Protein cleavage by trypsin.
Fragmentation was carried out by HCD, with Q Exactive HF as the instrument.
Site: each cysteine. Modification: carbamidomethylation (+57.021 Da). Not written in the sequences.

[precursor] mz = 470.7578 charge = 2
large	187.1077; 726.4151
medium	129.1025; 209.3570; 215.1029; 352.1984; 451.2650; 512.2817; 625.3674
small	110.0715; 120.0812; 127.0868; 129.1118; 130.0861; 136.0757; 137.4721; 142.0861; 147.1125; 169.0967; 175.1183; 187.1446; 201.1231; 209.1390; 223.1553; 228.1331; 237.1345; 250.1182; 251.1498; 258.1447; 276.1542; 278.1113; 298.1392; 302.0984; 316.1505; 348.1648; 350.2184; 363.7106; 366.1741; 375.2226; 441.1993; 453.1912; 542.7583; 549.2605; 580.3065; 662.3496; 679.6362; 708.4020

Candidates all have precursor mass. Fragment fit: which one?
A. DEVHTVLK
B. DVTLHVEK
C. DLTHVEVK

DVTLHVEK (B).

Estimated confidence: 0.99
Fragment ions: 147.1125: y1; 276.1542: y2; 375.2226: y3; 512.2817: y4; 625.3674: y5; 726.4151: y6; 363.7106: y6^2; 215.1029: b2; 316.1505: b3; 129.1025: y1-18; 130.0861: y1-17; 258.1447: y2-18; 708.4020: y6-18; 298.1392: b3-18; 187.1077: a2; 201.1231: int. VT; 209.1390: int. HV-28; 223.1553: int. LH-28; 237.1345: int. HV; 251.1498: int. LH; 348.1648: int. HVE-18; 350.2184: int. LHV; 352.1984: int. TLH; 366.1741: int. HVE; 451.2650: int. VTLH; 110.0715: imm(H)